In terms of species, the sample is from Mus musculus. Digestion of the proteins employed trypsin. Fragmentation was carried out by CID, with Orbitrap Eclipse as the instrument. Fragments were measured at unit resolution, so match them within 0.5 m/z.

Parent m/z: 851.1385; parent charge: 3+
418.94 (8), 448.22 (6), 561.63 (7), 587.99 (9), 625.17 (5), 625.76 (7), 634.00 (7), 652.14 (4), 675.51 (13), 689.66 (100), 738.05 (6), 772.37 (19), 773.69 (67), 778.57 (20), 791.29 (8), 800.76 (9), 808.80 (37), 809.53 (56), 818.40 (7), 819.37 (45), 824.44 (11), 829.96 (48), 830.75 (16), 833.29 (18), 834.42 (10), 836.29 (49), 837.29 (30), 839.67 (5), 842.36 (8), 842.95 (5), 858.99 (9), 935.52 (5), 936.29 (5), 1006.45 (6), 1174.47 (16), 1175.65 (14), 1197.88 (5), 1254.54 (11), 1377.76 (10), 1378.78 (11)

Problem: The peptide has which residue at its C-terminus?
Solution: Lysine [K].

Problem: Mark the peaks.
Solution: y5 at 836.29 | y5^2+ at 418.94 | y6 +V at 935.52 | y7 +A at 1006.45 | y9 +PA at 1174.47 | y9^2+ at 587.99 | b6^2+ at 625.17 | b7 +Q at 1377.76 | b7^2+ at 689.66 | b8^2+ +P at 738.05 | b9^2+ +A at 773.69 | b10^2+ +A at 808.80 | b11^2+ +V at 858.99 | y5-H2O at 818.40 | y5-NH3 at 819.37 | y5 isotope at 837.29 | y9 isotope at 1175.65 | b7 isotope at 1378.78

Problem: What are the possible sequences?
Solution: (tmt)-K(tmt)IEYEQQPAAVPSM(ox)EK(tmt)
ID confidence: 0.99

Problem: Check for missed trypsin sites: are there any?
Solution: 1 missed: after K1.

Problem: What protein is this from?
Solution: SH3 and multiple ankyrin repeat domains protein 1 (Shank1, D3YZU1), residues 803 to 818.

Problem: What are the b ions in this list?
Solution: b6, b7, b8, b9, b10 and b11.

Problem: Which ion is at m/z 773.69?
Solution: The peak at m/z 773.69 is the ion b9^2+, which here means the first 9 residues (KIEYEQQPA), charge 2+.